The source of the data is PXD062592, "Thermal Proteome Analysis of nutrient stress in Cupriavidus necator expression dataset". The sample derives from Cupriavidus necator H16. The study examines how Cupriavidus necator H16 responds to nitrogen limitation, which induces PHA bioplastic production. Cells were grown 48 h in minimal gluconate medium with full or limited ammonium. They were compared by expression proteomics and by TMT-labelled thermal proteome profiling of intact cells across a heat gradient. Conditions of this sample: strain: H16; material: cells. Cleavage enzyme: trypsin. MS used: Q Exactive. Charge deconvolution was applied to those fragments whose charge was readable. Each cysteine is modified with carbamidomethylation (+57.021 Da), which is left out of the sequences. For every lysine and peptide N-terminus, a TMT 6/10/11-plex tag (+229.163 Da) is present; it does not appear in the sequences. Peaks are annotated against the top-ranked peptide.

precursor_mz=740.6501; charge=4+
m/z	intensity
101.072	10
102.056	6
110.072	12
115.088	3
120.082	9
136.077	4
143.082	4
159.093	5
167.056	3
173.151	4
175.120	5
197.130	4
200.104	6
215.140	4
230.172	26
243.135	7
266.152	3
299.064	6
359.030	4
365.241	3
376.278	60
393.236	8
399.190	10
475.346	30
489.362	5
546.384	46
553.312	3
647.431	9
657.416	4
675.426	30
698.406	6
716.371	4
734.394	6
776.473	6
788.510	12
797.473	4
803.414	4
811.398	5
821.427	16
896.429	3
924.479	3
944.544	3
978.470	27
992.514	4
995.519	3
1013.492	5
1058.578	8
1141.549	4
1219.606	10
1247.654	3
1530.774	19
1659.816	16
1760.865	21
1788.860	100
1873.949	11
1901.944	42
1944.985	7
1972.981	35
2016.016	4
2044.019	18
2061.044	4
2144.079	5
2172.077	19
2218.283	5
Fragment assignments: 101.072 imm(Q) | 102.056 imm(E) | 110.072 imm(H) | 115.088 AA-CO internal | 120.082 imm(F) | 136.077 imm(Y) | 143.082 AA internal | 159.093 imm(W) | 200.104 AQ internal | 215.140 EL-CO internal | 230.172 tag ion | 243.135 EL internal | 365.241 a1+ | 376.278 y1+ | 393.236 b1+ | 475.346 y2+ | 546.384 y3+ | 657.416 y4-H2O+ | 675.426 y4+ | 716.371 b3+ | 788.510 y5+ | 978.470 b5+ | 1247.654 b7+ | 1530.774 b10+ | 1659.816 b11+ | 1760.865 a12+ | 1788.860 b12+ | 1873.949 a13+ | 1901.944 b13+ | 1944.985 a14+ | 1972.981 b14+ | 2016.016 a15+ | 2044.019 b15+ | 2144.079 a16+ | 2172.077 b16+
Best match: YHWFDIRPADEELAAQLEAVK, 99%
Modified residues: only the fixed ones; Chemical formula: C131[13C]8H209N31[15N]2O38; Mass error: +2.3 ppm; Intensity explained: 80%; Bonds covered: 15 of 20; From protein: DNA-directed RNA polymerase subunit beta (rpoB, Q0K606); Position in protein: 1014-1034